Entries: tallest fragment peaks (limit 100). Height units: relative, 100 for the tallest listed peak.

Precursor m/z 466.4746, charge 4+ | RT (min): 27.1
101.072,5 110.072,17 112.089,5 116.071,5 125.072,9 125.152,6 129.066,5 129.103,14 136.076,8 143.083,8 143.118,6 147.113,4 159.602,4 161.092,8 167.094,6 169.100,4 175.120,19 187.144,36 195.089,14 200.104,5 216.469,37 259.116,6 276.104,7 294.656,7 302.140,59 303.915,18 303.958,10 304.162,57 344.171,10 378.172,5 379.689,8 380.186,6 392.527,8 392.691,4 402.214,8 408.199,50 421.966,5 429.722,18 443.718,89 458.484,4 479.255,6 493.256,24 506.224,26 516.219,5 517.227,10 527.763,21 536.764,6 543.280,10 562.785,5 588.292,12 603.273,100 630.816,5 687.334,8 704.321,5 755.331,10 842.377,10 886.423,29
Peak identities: 101.072 immonium Q; 110.072 immonium H; 129.066 internal-AG; 143.083 internal-AA; 167.094 a2+; 175.120 y1+; 195.089 b2+; 200.104 internal-AAG; 259.116 b5++; 302.140 y5++; 304.162 y2+; 344.171 b7++; 379.689 b8++; 408.199 b9++; 443.718 b10++; 493.256 b11++; 506.224 y4+; 517.227 b5+; 527.763 b12-H2O++; 536.764 b12++; 603.273 y5+; 630.816 b14++; 687.334 b7+; 704.321 y6+; 886.423 b10+
Proposed sequence: GHQGHVAAGAVSSTPSN(+0.98)ER
Match confidence: almost certain
Modifications: deamidation on N17 | Calculated monoisotopic mass: 1861.8667 Da | Error: +1.4 ppm | Intensity explained: 66% | Bonds covered: 13 of 18 | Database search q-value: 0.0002 | Protein: Synemin (Synm, Q70IV5) | Residues: 475-493 | Organism: Mus musculus | Measured neutral mass: 1861.869 Da | Residues whose order the peaks leave open: G1-H2, Q3-H5, V6-A7, S16-N17

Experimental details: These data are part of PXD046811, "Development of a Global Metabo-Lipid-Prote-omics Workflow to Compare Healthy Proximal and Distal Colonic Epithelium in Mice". Sample source (organism): Mus musculus. Sample conditions: genotype: wild type; health: healthy. Digestion: trypsin. Fragmentation was carried out by HCD, with Q Exactive HF-X as the instrument.